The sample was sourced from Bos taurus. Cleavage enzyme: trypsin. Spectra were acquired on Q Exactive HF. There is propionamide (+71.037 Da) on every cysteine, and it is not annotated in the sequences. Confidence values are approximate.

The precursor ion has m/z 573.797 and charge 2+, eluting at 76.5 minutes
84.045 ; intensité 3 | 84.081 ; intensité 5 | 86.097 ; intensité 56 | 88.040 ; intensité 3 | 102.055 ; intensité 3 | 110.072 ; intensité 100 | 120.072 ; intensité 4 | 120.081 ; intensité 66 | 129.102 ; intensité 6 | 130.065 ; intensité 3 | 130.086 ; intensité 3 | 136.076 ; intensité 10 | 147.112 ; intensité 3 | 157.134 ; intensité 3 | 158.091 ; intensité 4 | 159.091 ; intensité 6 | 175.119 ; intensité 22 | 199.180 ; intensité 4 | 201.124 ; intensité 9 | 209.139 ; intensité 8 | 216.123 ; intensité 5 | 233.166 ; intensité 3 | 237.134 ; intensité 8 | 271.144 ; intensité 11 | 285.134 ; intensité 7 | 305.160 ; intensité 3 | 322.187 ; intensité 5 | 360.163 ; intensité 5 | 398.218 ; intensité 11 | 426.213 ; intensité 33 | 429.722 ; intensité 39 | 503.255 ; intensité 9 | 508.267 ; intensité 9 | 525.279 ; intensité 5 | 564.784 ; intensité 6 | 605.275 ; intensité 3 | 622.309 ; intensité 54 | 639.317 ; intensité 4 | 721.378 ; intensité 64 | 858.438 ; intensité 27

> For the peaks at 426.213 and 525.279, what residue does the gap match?
The step is 99.066; valine (V) has residue mass 99.068 and matches it.

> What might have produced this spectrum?
[+27.9949]-IFHVNWFR
Estimated confidence: 85%
Close rivals: another sequence or form (prob. 15%)

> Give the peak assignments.
y1	175.119
y2	322.187
y3	508.267
y4	622.309
y5	721.378
y6	858.438
y6++	429.722
y7++	503.255
b3	426.213
b4	525.279
y1-NH3	158.091
y2-NH3	305.160
b2-H2O	271.144
a3	398.218
parent-H2O++	564.784
internal HV-CO	209.139
internal HV	237.134
internal FH	285.134
Imm-L/I	86.097
Imm-H	110.072
Imm-F	120.081
Imm-W	159.091

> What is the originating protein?
Phosphoenolpyruvate carboxykinase, cytosolic [GTP] (PCK1, Q8HYZ4), residues 511 to 518 (shared; other genes: 1).